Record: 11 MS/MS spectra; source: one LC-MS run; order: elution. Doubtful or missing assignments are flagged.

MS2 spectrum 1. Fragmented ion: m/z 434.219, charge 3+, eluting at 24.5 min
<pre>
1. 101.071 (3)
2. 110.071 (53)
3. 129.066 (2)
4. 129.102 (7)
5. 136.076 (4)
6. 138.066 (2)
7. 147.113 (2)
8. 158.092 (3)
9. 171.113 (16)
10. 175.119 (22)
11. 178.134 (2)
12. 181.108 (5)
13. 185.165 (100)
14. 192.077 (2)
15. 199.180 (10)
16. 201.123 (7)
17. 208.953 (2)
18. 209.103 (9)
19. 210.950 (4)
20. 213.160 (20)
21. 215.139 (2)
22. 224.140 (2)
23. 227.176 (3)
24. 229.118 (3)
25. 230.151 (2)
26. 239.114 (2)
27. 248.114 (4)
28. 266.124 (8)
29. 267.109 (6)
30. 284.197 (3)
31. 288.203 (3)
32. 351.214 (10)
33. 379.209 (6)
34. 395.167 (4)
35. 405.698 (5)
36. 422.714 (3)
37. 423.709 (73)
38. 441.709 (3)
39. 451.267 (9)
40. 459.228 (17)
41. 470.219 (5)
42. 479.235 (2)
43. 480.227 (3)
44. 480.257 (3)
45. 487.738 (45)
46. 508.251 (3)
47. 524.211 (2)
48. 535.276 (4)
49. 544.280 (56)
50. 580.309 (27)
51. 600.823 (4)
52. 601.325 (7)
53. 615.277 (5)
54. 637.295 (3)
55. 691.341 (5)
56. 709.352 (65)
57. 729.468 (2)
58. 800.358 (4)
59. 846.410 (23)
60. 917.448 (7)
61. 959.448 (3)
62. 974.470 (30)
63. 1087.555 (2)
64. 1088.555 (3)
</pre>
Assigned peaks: y1 (147.113) | y4 (615.277) | y6++ (422.714) | y7 (959.448) | y7++ (480.227) | b2 (229.118) | y1-H2O (129.102) | a2 (201.123) | imm Y (136.076)
Candidate: VELDTKSYW[+31.9898]K (prob. 0.35); else AHGELGVGGNSFR (prob. 0.05)
The evidence is split between these peptides.

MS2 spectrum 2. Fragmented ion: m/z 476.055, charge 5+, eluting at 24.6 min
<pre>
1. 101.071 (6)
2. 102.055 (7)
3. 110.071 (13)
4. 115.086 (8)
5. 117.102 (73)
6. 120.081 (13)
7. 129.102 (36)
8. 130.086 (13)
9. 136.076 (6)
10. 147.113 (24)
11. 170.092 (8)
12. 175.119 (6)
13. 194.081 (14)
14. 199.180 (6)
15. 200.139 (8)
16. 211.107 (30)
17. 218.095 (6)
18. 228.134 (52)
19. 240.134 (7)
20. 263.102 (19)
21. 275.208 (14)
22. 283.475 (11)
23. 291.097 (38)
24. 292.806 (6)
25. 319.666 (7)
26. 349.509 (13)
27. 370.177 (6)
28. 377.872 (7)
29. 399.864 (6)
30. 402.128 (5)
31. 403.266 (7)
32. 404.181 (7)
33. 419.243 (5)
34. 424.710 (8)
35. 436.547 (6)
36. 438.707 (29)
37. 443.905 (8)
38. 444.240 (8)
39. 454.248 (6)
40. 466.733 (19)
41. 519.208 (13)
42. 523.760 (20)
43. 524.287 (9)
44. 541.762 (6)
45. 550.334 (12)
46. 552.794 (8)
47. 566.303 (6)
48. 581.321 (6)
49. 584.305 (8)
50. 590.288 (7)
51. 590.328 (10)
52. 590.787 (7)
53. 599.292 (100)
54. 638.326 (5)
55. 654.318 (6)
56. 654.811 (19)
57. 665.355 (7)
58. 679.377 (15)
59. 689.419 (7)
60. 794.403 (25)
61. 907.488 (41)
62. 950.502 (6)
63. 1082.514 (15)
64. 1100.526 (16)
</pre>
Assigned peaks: y1 (147.113) | y9 (950.502) | y10++ (524.287) | y11++ (552.794) | b6++ (370.177) | b7++ (438.707) | b7+++ (292.806) | b9++ (523.760) | b9+++ (349.509) | b12++ (665.355) | b12+++ (443.905) | y1-H2O (129.102) | y1-NH3 (130.086) | imm E (102.055) | imm H (110.071) | b12+++ isotope (444.240)
Candidate: RRAED[-18.0106]EHLGILGPPIHANVGDK (prob. 0.25); else RRAE[-18.0106]DEHLGILGPPIHANVGDK (prob. 0.10); else RRAEDE[-18.0106]HLGILGPPIHANVGDK (prob. 0.10)
These differ only in where the modification sits.

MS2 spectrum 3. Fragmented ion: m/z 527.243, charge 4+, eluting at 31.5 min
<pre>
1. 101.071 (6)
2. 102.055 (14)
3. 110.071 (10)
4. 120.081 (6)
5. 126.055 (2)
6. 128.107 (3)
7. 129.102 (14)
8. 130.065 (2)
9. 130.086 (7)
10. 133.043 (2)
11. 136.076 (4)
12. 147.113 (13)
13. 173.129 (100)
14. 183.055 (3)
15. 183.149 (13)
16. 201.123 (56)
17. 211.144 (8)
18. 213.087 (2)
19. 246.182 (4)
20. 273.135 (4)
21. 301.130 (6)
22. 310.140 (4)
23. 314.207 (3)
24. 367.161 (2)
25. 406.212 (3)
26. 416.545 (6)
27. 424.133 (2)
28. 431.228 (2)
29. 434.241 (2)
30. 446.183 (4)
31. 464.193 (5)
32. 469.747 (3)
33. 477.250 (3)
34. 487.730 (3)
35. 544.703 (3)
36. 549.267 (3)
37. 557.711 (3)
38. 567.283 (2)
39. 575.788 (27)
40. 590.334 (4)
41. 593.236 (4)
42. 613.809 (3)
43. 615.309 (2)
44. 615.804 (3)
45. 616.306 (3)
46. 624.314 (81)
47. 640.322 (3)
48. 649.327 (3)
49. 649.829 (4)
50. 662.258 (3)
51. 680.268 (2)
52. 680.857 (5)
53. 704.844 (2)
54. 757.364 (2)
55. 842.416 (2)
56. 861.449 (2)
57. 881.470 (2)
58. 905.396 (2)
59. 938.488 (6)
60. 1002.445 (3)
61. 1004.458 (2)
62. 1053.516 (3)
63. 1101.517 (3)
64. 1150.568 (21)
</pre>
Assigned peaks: y1 (147.113) | y3 (434.241) | y4 (549.267) | y7 (861.449) | y7++ (431.228) | y13++ (757.364) | b2 (301.130) | b3 (464.193) | b4 (593.236) | b5 (680.268) | b6++ (424.133) | y1-H2O (129.102) | y1-NH3 (130.086) | y12-H2O++ (704.844) | b3-H2O (446.183) | b5-H2O (662.258) | b9-H2O++ (557.711) | a2 (273.135) | imm E (102.055) | imm H (110.071) | imm Y (136.076)
Candidate: HYYESEALTIPSKDWTK with a calcium ion in place of two protons (+37.947 Da); the site is not settled (prob. 0.75)

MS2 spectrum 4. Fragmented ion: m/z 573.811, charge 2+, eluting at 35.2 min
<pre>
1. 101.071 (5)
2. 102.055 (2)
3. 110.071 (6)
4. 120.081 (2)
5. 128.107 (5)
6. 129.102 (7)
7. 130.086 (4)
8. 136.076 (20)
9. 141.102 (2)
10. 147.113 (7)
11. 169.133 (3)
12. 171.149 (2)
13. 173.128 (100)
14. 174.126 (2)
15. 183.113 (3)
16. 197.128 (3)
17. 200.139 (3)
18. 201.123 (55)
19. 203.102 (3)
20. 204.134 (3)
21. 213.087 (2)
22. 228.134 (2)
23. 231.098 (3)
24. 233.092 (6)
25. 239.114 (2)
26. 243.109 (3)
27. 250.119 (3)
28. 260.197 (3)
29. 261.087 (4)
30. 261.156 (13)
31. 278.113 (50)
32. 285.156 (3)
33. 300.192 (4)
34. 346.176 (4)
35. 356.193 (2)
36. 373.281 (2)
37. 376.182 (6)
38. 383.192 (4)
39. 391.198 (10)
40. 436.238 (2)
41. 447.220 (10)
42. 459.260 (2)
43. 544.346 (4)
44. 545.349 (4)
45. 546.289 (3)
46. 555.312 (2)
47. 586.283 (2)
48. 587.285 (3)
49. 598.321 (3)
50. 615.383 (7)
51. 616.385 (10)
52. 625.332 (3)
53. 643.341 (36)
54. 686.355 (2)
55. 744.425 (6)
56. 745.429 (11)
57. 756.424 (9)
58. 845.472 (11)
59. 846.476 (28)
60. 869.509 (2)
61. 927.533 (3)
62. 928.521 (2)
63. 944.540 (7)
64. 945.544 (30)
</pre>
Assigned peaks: y1 (147.113) | y2 (204.134) | y3 (376.182) | y4 (447.220) | y5 (546.289) | y6 (643.341) | y7 (756.424) | y8 (869.509) | b2 (278.113) | b3 (391.198) | y1-H2O (129.102) | y1-NH3 (130.086) | y6-H2O (625.332) | b2-NH3 (261.087) | a2 (250.119) | imm Y (136.076)
Candidate: YNILPVAD[+57.0215]GK (prob. 0.55)

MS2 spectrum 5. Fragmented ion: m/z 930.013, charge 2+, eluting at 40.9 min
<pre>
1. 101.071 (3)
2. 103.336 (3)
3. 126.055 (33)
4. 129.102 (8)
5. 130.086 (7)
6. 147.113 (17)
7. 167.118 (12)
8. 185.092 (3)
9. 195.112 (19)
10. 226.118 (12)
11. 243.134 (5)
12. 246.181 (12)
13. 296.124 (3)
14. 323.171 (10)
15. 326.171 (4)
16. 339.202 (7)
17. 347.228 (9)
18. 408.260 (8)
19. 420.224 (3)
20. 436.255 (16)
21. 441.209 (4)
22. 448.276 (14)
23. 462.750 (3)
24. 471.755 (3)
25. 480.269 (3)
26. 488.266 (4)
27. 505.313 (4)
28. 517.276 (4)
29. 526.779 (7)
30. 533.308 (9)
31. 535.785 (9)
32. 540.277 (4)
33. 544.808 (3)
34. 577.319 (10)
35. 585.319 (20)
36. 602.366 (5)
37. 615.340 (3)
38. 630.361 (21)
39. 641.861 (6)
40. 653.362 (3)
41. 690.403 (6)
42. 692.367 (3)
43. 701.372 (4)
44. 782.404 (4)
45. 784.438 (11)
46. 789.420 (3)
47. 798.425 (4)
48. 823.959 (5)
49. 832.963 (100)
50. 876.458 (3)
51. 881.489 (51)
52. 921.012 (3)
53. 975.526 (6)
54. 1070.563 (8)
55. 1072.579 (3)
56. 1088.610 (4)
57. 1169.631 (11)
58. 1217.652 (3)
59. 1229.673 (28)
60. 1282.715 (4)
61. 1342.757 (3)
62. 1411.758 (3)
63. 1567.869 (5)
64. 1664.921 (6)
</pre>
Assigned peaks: y1 (147.113) | y2 (246.181) | y3 (347.228) | y4 (448.276) | y5 (577.319) | y6 (690.403) | y11 (1229.673) | y11++ (615.340) | y12 (1342.757) | y14 (1567.869) | y14++ (784.438) | y15 (1664.921) | y15++ (832.963) | y16++ (881.489) | b2 (195.112) | b5 (517.276) | b6 (630.361) | b10 (1070.563) | b11 (1169.631) | b12 (1282.715) | b13 (1411.758) | y1-H2O (129.102) | y1-NH3 (130.086) | y15-H2O++ (823.959) | a2 (167.118) | a6 (602.366) | parent-H2O++ (921.012) | int(PQ) (226.118) | int(IE) (243.134) | int(PPQ) (323.171) | int(PQI) (339.202) | int(PPPQ) (420.224) | int(PPQI) (436.255) | int(PNTQ) (441.209) | int(PPPQI) (533.308) | int(PNTQV) (540.277) | int(PNTQVI) (653.362) | imm Q (101.071)
Candidate: PPPPQIPNTQVIETTVK (prob. 0.99)
Modifications: none; Bonds covered: 12 of 16; Residues the ladder does not order: P4-Q5, P7-Q10

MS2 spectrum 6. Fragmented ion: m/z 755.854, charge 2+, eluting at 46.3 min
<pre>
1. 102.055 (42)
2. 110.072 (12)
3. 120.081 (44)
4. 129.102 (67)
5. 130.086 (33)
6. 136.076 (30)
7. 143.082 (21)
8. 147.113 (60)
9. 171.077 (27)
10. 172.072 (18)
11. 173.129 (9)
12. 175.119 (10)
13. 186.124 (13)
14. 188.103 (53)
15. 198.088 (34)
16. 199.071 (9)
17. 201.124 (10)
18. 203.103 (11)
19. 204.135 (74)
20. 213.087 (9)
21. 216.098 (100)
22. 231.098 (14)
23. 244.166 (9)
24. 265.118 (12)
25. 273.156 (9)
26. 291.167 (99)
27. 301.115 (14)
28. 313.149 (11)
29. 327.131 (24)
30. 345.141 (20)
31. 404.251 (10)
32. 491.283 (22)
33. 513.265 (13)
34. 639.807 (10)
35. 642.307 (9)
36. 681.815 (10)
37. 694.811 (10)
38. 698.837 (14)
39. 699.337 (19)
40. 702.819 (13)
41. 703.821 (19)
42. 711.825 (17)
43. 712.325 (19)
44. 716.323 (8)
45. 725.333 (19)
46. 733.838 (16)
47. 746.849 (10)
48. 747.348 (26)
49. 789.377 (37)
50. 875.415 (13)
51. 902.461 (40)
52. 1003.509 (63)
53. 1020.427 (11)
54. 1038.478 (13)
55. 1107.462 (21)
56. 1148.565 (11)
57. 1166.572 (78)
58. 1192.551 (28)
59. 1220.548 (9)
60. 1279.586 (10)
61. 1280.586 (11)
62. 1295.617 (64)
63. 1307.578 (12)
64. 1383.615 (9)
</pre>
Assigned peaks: y1 (147.113) | y2 (204.135) | y3 (291.167) | y4 (404.251) | y5 (491.283) | y6 (642.307) | y7 (789.377) | y8 (902.461) | y9 (1003.509) | y10 (1166.572) | y11 (1295.617) | y12++ (698.837) | b2 (216.098) | b3 (345.141) | b8 (1020.427) | b9 (1107.462) | b10 (1220.548) | b11 (1307.578) | y1-H2O (129.102) | y1-NH3 (130.086) | y2-H2O (186.124) | y3-H2O (273.156) | y10-H2O (1148.565) | b2-H2O (198.088) | b2-NH3 (199.071) | b3-H2O (327.131) | a2 (188.103) | a10 (1192.551) | a11 (1279.586) | parent-H2O++ (746.849) | parent-NH3++ (747.348) | int(SI-CO) (173.129) | int(SI) (201.124) | int(TE-CO) (203.103) | int(TE-H2O) (213.087) | int(TE) (231.098) | int(YT) (265.118) | imm E (102.055) | imm F (120.081) | imm Y (136.076) | y12++ isotope (699.337) | a11 isotope (1280.586)
Candidate: NTEYTLFESISGK with a sodium ion in place of a proton (+21.982 Da) (unlocalised) (prob. 0.90)

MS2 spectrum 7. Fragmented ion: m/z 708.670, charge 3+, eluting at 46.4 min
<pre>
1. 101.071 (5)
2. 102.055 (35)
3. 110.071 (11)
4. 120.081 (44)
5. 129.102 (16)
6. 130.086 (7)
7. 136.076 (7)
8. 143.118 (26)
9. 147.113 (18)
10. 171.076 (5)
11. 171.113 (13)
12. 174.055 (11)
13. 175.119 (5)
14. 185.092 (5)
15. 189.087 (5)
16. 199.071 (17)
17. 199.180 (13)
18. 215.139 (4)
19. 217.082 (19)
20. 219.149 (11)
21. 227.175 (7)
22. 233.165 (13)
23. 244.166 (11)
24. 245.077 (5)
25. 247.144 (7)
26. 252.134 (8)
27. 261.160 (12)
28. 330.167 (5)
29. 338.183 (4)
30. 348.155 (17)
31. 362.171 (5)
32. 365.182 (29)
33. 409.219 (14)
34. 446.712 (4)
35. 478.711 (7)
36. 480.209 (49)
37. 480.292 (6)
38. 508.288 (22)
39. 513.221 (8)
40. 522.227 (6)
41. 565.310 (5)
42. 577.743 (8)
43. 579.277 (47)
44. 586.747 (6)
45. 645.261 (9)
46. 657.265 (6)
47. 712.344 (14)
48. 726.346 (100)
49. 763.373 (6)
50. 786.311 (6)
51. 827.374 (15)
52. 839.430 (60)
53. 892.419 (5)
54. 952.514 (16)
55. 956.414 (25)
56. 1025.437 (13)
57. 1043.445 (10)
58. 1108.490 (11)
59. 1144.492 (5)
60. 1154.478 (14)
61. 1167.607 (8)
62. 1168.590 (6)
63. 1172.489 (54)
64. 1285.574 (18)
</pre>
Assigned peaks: y1 (147.113) | y2 (365.182) | y3 (480.209) | y4 (579.277) | y5 (726.346) | y6 (839.430) | y7 (952.514) | y9 (1168.590) | b2 (171.113) | b4 (409.219) | b5 (508.288) | b6 (565.310) | b7 (712.344) | b8 (827.374) | b9 (956.414) | b9++ (478.711) | b10 (1043.445) | b10++ (522.227) | b11 (1172.489) | b11++ (586.747) | b12 (1285.574) | y1-H2O (129.102) | y1-NH3 (130.086) | y2-NH3 (348.155) | b8-CH4SO (763.373) | b9-CH4SO (892.419) | b10-H2O (1025.437) | b10-H2O++ (513.221) | b11-CH4SO (1108.490) | b11-H2O (1154.478) | b11-H2O++ (577.743) | a2 (143.118) | a3 (244.166) | a5 (480.292) | a11 (1144.492) | int(ES-CO) (189.087) | int(ES-H2O) (199.071) | int(II-CO) (199.180) | int(ES) (217.082) | int(FV-CO) (219.149) | int(II) (227.175) | int(IF-CO) (233.165) | int(DE) (245.077) | int(FV) (247.144) | int(IF) (261.160) | int(SEI) (330.167) | int(VTH) (338.183) | int(FVD) (362.171) | imm E (102.055) | imm H (110.071) | imm F (120.081)
Candidate: AVTHVGM[+15.9949]DESEIIFVDW[+31.9898]K (prob. 0.90)
Modifications: oxidation on M7 and dioxidation on W17; Bonds covered: 15 of 17; Residues the ladder does not order: A1-V2, T3-H4

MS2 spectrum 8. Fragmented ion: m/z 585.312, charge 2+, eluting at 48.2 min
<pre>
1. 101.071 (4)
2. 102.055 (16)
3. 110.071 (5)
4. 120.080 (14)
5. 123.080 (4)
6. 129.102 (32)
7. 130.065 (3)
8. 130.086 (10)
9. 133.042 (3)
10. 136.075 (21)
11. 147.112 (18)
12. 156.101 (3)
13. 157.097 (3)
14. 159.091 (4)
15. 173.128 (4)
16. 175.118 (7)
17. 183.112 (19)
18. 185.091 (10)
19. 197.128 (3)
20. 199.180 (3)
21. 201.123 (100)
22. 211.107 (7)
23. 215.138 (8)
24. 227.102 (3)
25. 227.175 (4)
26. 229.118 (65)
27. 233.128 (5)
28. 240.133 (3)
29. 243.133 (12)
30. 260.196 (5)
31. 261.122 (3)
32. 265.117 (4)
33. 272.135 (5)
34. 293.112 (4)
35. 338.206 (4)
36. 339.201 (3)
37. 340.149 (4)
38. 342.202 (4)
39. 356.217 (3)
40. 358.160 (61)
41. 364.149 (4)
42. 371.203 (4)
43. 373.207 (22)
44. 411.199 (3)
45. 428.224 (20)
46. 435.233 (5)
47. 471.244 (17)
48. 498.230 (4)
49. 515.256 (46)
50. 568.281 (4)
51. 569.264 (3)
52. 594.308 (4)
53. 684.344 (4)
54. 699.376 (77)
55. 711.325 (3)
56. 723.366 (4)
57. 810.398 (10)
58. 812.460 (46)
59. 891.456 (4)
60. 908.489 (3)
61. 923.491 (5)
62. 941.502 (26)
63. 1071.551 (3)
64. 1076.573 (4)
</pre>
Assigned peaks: y1 (175.118) | y2 (272.135) | y3 (371.203) | y4 (428.224) | y5 (515.256) | y7 (699.376) | y8 (812.460) | y9 (941.502) | b2 (229.118) | b3 (358.160) | b4 (471.244) | y4-NH3 (411.199) | y5-NH3 (498.230) | y6-H2O (568.281) | y6-NH3 (569.264) | y9-H2O (923.491) | b2-H2O (211.107) | b3-H2O (340.149) | a2 (201.123) | int(GV-CO) (129.102) | int(GV) (157.097) | int(LL-CO) (199.180) | int(LE-CO) (215.138) | int(LL) (227.175) | int(LE) (243.133) | int(LEL-H2O) (338.206) | int(LEL) (356.217) | imm E (102.055)
Candidate: DLELLASGVD[-18.0106]R (prob. 0.90)
Modifications: dehydration on D10; Bonds covered: 8 of 10; Residues the ladder does not order: D1-L2, L5-A6

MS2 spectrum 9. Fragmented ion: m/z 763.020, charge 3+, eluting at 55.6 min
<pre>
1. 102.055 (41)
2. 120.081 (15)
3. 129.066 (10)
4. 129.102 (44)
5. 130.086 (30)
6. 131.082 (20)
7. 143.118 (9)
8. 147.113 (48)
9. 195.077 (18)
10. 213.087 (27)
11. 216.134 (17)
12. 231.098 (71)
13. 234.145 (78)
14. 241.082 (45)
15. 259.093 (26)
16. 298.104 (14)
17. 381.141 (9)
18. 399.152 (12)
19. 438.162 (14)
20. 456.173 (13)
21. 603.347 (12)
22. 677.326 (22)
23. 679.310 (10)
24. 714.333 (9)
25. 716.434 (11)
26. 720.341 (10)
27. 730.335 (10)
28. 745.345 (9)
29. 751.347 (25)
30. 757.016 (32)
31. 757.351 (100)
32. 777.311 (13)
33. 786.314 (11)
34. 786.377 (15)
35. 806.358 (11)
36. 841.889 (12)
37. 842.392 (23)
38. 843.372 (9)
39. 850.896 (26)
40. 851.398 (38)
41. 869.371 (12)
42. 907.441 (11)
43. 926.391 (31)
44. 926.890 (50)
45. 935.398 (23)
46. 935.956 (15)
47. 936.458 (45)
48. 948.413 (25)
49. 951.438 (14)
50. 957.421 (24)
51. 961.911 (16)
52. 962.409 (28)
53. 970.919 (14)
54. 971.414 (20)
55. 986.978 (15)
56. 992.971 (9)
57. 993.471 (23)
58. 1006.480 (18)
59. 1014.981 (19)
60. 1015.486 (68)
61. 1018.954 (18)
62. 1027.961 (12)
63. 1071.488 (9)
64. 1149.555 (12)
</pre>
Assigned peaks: nothing assigned
Candidate: unassigned

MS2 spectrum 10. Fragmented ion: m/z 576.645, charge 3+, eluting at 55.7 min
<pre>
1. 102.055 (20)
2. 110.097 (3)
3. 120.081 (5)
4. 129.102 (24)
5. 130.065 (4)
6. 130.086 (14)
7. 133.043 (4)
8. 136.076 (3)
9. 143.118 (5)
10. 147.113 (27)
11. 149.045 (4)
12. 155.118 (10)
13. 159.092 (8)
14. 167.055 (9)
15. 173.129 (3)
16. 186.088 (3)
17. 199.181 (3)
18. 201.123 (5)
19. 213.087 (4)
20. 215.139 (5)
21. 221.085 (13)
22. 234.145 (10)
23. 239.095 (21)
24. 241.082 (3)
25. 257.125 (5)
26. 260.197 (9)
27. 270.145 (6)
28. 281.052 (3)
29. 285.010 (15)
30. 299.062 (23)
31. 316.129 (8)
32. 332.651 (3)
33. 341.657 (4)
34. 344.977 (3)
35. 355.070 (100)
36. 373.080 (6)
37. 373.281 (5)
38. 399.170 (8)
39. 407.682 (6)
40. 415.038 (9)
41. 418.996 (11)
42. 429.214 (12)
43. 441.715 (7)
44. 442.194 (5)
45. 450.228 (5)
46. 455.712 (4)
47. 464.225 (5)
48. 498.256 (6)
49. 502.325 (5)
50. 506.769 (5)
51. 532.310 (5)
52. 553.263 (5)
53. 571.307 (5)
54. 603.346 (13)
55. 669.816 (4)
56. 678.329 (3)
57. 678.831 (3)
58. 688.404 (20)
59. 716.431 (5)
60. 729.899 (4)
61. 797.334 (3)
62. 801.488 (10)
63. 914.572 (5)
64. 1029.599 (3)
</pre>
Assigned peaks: y1 (147.113) | y2 (260.197) | y3 (373.281) | y4 (502.325) | y5 (688.404) | y6 (801.488) | y7 (914.572) | y8 (1029.599) | b2++ (136.076) | b11++ (678.329) | y1-NH3 (130.086) | y9-NH3++ (571.307) | b11-NH3++ (669.816) | a1 (129.102) | int(IWE) (429.214) | imm E (102.055) | imm W (159.092) | b11++ isotope (678.831)
Candidate: K[+27.9949]NNGKEDLIWEILK (prob. 0.40); else [+27.9949]-KNNGKEDLIWEILK (prob. 0.30); else KNNGK[+27.9949]EDLIWEILK (prob. 0.05)
These differ only in where the modification sits.

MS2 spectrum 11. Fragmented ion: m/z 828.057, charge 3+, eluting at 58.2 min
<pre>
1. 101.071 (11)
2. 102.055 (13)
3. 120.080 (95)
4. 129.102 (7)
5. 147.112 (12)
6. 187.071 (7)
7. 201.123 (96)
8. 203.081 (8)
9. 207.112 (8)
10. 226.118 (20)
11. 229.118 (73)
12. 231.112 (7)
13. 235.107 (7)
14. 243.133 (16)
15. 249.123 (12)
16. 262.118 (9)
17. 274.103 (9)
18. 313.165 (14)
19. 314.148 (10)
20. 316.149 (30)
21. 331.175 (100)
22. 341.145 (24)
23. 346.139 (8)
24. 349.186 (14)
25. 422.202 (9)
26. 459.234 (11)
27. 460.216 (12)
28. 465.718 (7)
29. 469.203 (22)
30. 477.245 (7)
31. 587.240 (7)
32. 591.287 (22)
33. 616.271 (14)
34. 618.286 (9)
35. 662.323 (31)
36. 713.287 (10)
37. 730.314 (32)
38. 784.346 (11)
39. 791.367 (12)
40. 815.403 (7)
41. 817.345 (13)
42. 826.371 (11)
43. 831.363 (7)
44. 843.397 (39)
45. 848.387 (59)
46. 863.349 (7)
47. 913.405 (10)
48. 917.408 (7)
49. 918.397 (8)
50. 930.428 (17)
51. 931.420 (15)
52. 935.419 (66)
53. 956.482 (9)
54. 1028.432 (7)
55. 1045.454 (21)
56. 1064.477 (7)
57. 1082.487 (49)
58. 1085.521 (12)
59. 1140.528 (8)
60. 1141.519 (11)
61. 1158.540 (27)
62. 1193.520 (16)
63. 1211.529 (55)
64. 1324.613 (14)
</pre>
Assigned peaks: y1 (147.112) | y2 (349.186) | y3 (477.245) | y4 (591.287) | y5 (662.323) | y6 (791.367) | y7 (848.387) | y8 (935.419) | y9 (1082.487) | y10 (1211.529) | y11 (1324.613) | b2 (229.118) | b3 (316.149) | b7 (784.346) | b8 (931.420) | b9 (1045.454) | b10 (1158.540) | y1-H2O (129.102) | y2-H2O (331.175) | y3-H2O (459.234) | y3-NH3 (460.216) | y7-NH3 (831.363) | y8-H2O (917.408) | y8-NH3 (918.397) | y9-H2O (1064.477) | y10-H2O (1193.520) | b8-H2O (913.405) | b9-NH3 (1028.432) | b10-H2O (1140.528) | b10-NH3 (1141.519) | a2 (201.123) | int(GE) (187.071) | int(FS-CO) (207.112) | int(PQ) (226.118) | int(FS) (235.107) | int(IE) (243.133) | int(FN) (262.118) | int(SGE) (274.103) | int(ANQ) (314.148) | int(PQD) (341.145) | int(PQDQ) (469.203) | int(PQDQF) (616.271) | int(PQDQFN) (730.314) | imm Q (101.071) | imm E (102.055) | imm F (120.080)
Candidate: DLSPQDQFNLIEFSGEANQW[+15.9949]K (prob. 0.90)
Modifications: oxidation on W20; Bonds covered: 16 of 20; Residues the ladder does not order: D1-L2, P4-Q7

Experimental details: The biological material was derived from Mus musculus. The sample: material: blood plasma. The digesting enzyme was trypsin. The data were collected using HCD fragmentation.